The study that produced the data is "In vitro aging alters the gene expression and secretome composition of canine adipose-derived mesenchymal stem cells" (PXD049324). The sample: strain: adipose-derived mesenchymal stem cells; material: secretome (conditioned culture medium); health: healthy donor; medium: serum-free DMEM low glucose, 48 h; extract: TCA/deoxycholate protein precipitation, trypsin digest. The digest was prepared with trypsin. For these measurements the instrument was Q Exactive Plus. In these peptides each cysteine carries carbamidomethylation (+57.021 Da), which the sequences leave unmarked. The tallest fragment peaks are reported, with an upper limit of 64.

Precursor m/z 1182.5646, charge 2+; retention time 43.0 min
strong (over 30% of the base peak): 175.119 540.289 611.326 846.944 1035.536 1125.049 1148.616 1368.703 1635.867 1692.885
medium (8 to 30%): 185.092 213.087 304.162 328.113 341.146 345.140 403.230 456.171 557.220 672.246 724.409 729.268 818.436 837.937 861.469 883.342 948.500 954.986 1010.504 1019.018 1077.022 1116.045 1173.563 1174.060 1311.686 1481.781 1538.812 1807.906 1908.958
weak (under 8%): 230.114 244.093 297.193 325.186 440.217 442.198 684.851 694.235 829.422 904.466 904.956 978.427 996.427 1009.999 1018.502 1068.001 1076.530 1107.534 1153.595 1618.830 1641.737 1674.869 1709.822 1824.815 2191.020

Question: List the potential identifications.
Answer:
- DPDQTDGPGLGYLSSHIAHVER: 99%

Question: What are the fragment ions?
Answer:
y1	175.119
y2	304.162
y3	403.230
y4	540.289
y5	611.326
y6	724.409
y7	861.469
y8	948.500
y9	1035.536
y10	1148.616
y11	1311.686
y12	1368.703
y12 2+	684.851
y13	1481.781
y14	1538.812
y15	1635.867
y15 2+	818.436
y16	1692.885
y16 2+	846.944
y17	1807.906
y17 2+	904.466
y18	1908.958
y18 2+	954.986
y19 2+	1019.018
y20 2+	1076.530
y21 2+	1125.049
b2	213.087
b3	328.113
b4	456.171
b5	557.220
b6	672.246
b7	729.268
b9	883.342
b10	996.427
y9-NH3	1018.502
y15-NH3	1618.830
y16-H2O	1674.869
y16-H2O 2+	837.937
y19-H2O 2+	1009.999
y19-NH3 2+	1010.504
y20-NH3 2+	1068.001
y21-H2O 2+	1116.045
a2	185.092
prec-H2O 2+	1173.563
prec-NH3 2+	1174.060
QT internal	230.114
DQ internal	244.093
GPGL internal	325.186
PDQ internal	341.146
DQT internal	345.140

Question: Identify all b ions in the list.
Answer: b2, b3, b4, b5, b6, b7, b9 and b10.

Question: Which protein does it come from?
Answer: Gelsolin (GSN, A0A8I3P0N3), residues 487 to 508.